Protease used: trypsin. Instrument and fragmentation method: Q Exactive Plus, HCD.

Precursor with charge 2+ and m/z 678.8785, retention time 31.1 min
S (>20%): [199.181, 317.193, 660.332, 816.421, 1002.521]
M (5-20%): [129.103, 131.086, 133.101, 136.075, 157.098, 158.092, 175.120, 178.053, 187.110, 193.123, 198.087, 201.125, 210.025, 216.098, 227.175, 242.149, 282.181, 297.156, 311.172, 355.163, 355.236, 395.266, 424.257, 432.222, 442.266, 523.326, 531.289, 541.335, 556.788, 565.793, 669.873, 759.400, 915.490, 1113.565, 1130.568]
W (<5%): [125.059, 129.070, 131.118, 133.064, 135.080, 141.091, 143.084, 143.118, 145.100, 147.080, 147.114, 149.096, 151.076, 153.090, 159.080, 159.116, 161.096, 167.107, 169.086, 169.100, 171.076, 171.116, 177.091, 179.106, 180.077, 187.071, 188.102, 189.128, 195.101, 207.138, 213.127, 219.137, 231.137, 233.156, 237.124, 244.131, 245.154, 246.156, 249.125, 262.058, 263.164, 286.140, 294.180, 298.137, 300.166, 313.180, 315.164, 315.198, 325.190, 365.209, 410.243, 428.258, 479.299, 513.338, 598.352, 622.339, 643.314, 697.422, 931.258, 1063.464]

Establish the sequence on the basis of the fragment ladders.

Taking the precursor at m/z 678.8785 with its charge of 2+, we get a neutral mass of 1355.742 Da.

y series, C-terminal residue first, counted from water plus a proton (19.018):
y1 175.120: +156.102 = R
y2 246.156: +71.036 = A
y3 317.193: +71.037 = A
y4 432.222: +115.029 = D
y5 531.289: +99.067 = V
y6 660.332: +129.043 = E
y7 759.400: +99.068 = V
y8 816.421: +57.021 = G
y9 915.490: +99.069 = V
y10 1002.521: +87.031 = S
Delta mass, final y ion to intact peptide (MH+): 354.23 = a gap that this step does not resolve

Reading from the N-terminal end, the b series starts at a proton (1.007):
b2 227.175: +226.168 = a mass that would fit L/I + L/I
b3 355.236: +128.061 = Q
b4 442.266: +87.030 = S
b5 541.335: +99.069 = V
b6 598.352: +57.017 = G
b7 697.422: +99.070 = V

Combined: {226.168}QSVGVEVDAAR. These steps give only the mass of each gap.

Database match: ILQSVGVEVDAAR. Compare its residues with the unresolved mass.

The gap of 226.168 is IL, calculated 226.168.
Its calculated mass is 1355.741 Da, and the precursor gives 1355.742.

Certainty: very strong, 99%
Assignments:
m/z 175.12: y1
m/z 246.16: y2
m/z 317.19: y3
m/z 432.22: y4
m/z 531.29: y5
m/z 660.33: y6
m/z 759.40: y7
m/z 816.42: y8
m/z 915.49: y9
m/z 1002.52: y10
m/z 565.79: y11^2
m/z 622.34: y12^2
m/z 227.18: b2
m/z 355.24: b3
m/z 442.27: b4
m/z 541.34: b5
m/z 598.35: b6
m/z 697.42: b7
m/z 158.09: y1-17
m/z 300.17: y3-17
m/z 556.79: y11-18^2
m/z 424.26: b4-18
m/z 523.33: b5-18
m/z 199.18: a2
m/z 513.34: a5
m/z 669.87: precursor-18^2
m/z 129.10: int. VG-28
m/z 157.10: int. VG
m/z 187.07: int. DA
m/z 188.10: int. QS-28
m/z 198.09: int. QS-18
m/z 216.10: int. QS
m/z 242.15: int. LQ
m/z 244.13: int. SVG
m/z 286.14: int. GVE
m/z 297.16: int. QSV-18
m/z 315.16: int. QSV